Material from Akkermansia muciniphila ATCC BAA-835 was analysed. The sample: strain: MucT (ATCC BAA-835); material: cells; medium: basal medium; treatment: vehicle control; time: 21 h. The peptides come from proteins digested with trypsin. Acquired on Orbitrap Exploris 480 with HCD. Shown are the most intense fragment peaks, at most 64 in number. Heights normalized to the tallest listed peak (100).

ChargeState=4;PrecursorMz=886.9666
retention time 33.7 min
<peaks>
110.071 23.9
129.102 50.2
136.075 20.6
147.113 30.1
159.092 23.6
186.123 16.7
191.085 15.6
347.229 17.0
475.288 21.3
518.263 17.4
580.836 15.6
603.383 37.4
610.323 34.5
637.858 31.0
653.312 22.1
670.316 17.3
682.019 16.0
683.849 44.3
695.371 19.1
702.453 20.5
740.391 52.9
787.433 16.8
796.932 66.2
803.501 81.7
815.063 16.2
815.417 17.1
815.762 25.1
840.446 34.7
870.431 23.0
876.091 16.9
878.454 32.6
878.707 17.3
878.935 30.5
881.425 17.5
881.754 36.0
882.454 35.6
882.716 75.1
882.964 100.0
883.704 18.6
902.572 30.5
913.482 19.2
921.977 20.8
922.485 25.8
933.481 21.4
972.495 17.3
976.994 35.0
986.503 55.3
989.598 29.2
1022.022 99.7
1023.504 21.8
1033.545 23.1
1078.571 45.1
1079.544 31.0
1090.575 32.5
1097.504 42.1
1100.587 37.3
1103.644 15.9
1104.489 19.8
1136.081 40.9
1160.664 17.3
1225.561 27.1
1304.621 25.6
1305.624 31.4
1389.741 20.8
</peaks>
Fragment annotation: 882.964 p-NH3(4+) 13C | 1022.022 b18(2+) | 803.501 y7 | 882.716 p-NH3(4+) | 796.932 b14(2+) | 986.503 b17(2+) | 740.391 b13(2+) | 129.102 y1-H2O | 1078.571 b19(2+) | 683.849 b12(2+) | 1136.081 b20(2+) | 603.383 y5 | 1100.587 b10 | 976.994 y18(2+) | 840.446 b15(2+) | 610.323 b11-H2O(2+) | 637.858 y12(2+) | 902.572 y8 | 147.113 y1 | 989.598 y9 | 922.485 b16(2+) 13C | 815.762 y22(3+) | 110.071 immonium H | 1033.545 y19(2+) | 933.481 y17(2+) | 475.288 y4 | 921.977 b16(2+) | 1389.741 y13 | 136.075 immonium Y | 702.453 y6 | 695.371 y13(2+) | 972.495 b9 | 1160.664 y11 | 347.229 y3 | 787.433 y15(2+) | 1103.644 y10 | 191.085 a2 | 580.836 y11(2+)
Best candidate: SMANGLRELKHELLSYEAIDNGNSVTVKQSIK
Reliability: secure
Mods: none | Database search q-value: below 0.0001 | Source protein: beta-galactosidase (Amuc_0824, B2UQC2) | Taxon: Akkermansia muciniphila | Stretches of unproven order: S1-L9, H11-E12, S30-I31